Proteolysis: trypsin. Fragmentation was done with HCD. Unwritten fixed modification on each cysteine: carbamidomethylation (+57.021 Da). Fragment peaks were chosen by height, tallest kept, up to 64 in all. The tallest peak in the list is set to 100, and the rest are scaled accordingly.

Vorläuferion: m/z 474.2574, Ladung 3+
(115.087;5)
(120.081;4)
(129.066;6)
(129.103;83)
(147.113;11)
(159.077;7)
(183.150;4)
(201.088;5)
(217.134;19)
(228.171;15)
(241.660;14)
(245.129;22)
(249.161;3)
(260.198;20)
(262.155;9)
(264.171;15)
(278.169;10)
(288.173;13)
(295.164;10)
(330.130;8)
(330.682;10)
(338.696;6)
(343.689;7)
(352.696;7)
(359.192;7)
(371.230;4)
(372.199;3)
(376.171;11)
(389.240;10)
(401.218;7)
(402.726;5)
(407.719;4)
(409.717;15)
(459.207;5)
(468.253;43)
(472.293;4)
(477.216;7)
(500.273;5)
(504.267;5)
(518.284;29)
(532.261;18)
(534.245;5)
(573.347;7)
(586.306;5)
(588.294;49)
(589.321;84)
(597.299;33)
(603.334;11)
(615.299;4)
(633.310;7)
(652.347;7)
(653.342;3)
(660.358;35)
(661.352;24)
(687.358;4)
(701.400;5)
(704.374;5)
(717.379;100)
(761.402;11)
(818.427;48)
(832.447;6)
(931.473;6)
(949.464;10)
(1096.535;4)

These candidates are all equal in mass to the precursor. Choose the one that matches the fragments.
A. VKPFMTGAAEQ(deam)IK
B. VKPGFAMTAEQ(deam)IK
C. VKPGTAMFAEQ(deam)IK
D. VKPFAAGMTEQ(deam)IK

Answer: A
b and y ions matched: 22 for A, 11 for B, 11 for C and 10 for D.

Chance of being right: 99%
Peak assignments: 147.11 [y1], 260.20 [y2], 389.24 [y3], 518.28 [y4], 589.32 [y5], 295.16 [y5 2+], 660.36 [y6], 330.68 [y6 2+], 717.38 [y7], 359.19 [y7 2+], 818.43 [y8], 409.72 [y8 2+], 949.46 [y9], 1096.54 [y10], 597.30 [y11 2+], 661.35 [y12 2+], 228.17 [b2], 472.29 [b4], 603.33 [b5], 352.70 [b6 2+], 761.40 [b7], 832.45 [b8], 129.10 [y1-H2O], 371.23 [y3-H2O], 500.27 [y4-H2O], 588.29 [y11-H2O 2+], 652.35 [y12-H2O 2+], 586.31 [b5-NH3], 687.36 [b6-NH3], 343.69 [b6-H2O 2+], 372.20 [b7-H2O 2+], 407.72 [b8-H2O 2+], 468.25 [precursor-H2O 3+], 129.07 [int. GA], 159.08 [int. TG], 201.09 [int. AE], 217.13 [int. PF-CO], 245.13 [int. PF], 330.13 [int. AEQ(deam)], 376.17 [int. PFM], 477.22 [int. PFMT], 504.27 [int. KPFM], 120.08 [imm(F)]